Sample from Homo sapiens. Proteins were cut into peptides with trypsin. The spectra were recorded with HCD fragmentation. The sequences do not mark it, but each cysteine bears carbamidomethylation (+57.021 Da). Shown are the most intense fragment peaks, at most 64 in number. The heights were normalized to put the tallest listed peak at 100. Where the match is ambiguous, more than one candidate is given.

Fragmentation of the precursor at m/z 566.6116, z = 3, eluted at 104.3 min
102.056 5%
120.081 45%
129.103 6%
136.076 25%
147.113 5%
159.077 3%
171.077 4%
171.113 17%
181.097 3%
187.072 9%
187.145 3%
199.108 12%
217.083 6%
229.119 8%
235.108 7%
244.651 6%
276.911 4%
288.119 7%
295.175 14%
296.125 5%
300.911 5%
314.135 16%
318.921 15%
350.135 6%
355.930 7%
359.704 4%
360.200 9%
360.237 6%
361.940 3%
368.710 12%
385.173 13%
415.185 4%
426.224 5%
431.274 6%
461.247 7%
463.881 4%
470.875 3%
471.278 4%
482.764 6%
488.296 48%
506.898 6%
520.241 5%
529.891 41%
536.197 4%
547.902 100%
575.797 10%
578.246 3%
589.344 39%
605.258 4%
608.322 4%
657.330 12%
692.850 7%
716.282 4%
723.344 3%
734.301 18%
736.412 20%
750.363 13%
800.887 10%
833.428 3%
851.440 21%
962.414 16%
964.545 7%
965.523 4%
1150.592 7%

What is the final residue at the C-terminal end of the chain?
That is lysine (K).

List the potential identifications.
  PTDAYGELDFTGAGRK, 99%

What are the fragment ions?
m/z 102.06: imm E
m/z 120.08: imm F
m/z 129.10: y1-18
m/z 136.08: imm Y
m/z 147.11: y1
m/z 159.08: internal-TG
m/z 171.11: a2
m/z 181.10: b2-18
m/z 187.07: internal-DA
m/z 199.11: b2
m/z 217.08: internal-TD
m/z 229.12: internal-LD
m/z 235.11: internal-AY
m/z 244.65: y5^2
m/z 288.12: internal-TDA
m/z 295.18: y6^2
m/z 296.13: b3-18
m/z 314.14: b3
m/z 350.14: internal-DAY
m/z 359.70: y7-18^2
m/z 360.20: y7-17^2
m/z 360.24: y3
m/z 368.71: y7^2
m/z 385.17: b4
m/z 415.19: internal-GELD
m/z 426.22: y8^2
m/z 431.27: y4
m/z 482.76: y9^2
m/z 488.30: y5
m/z 575.80: y11^2
m/z 589.34: y6
m/z 605.26: b6
m/z 657.33: y12^2
m/z 692.85: y13^2
m/z 734.30: b7
m/z 736.41: y7
m/z 750.36: y14^2
m/z 800.89: y15^2
m/z 833.43: y8-18
m/z 851.44: y8
m/z 962.41: b9
m/z 1150.59: y11

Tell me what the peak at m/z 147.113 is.
m/z 147.113 corresponds to y1, i.e. the last residue (K), charge 1+.